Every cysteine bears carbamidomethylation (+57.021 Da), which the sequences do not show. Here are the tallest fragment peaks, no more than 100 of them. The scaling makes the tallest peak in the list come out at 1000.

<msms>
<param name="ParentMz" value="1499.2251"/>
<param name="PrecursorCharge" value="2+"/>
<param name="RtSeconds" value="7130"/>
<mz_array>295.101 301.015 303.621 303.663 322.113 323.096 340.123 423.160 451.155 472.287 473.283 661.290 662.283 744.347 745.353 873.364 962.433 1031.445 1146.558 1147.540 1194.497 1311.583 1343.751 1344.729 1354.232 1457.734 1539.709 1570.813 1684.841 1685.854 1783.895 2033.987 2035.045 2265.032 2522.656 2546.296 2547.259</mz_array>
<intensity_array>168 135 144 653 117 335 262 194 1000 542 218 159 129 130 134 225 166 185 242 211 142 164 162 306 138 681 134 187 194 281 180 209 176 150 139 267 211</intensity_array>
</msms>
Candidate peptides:
- ADHQPLTEASYVN[Deamidated]LPTIALCNTDSPLR, 0.85
Calculated mass: 2996.4550 Da | Intensity explained: 29% | Backbone bonds with an ion: 8 of 26 | Measured neutral mass: 2996.436 Da | Residues whose order the peaks leave open: A1-Q4, P5-A9, S10-V12, P15-I17, A18-L19, C20-D23, S24-R27
Labelled peaks: 472.29 (y_4); 962.43 (y_8); 1146.56 (y_10); 1457.73 (y_13); 1570.81 (y_14); 1685.85 (y_15); 2035.05 (y_18); 2546.30 (y_23); 745.35 (b_7-H2O)

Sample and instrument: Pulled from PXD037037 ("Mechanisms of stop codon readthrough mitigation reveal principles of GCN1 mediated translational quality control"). The study's record names Caenorhabditis elegans and Homo sapiens. Digestion: trypsin. Instrument used: Q Exactive HF. Fragmentation used: HCD.